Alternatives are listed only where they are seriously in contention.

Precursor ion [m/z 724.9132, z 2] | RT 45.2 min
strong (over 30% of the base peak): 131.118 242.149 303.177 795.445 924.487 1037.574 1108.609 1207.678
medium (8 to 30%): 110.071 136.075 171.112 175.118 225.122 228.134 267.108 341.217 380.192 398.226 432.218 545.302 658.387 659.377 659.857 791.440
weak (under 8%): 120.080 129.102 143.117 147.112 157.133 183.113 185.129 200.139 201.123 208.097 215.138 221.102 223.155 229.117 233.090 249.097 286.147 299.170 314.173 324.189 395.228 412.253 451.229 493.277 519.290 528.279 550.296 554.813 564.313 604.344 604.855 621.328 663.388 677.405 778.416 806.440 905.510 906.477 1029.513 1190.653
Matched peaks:
175.118 → y1 +R
303.177 → y2 +Q
432.218 → y3 +E
545.302 → y4 +L
658.387 → y5 +I
795.445 → y6 +H
398.226 → y6++
924.487 → y7 +E
1037.574 → y8 +L
519.290 → y8++
1108.609 → y9 +A
554.813 → y9++
1207.678 → y10 +V
604.344 → y10++
242.149 → b2 +LQ
341.217 → b3 +V
412.253 → b4 +A
791.440 → b7 +LEH
528.279 → y4-NH3
778.416 → y6-NH3
906.477 → y7-H2O
1190.653 → y10-NH3
659.857 → y11-NH3++
225.122 → b2-NH3
324.189 → b3-NH3
395.228 → b4-NH3
143.117 → internal-VA-CO
157.133 → internal-AL-CO
171.112 → internal-VA
185.129 → internal-AL
200.139 → internal-QV-CO
228.134 → internal-QV
249.097 → internal-EH-H2O
267.108 → internal-EH
299.170 → internal-QVA
380.192 → internal-LEH
451.229 → internal-ALEH
493.277 → internal-LEHI
110.071 → imm H
Rank 1: LQVALEHILEQR
Confidence: 99%
PTMs: none
Bond coverage: 10 of 11
Precursor neutral mass: 1447.812 Da
Residues the ladder does not order: L1-Q2

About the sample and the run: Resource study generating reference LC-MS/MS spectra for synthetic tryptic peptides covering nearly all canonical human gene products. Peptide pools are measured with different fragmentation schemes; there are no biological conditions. Fragmentation by HCD. Material: synthetic peptides.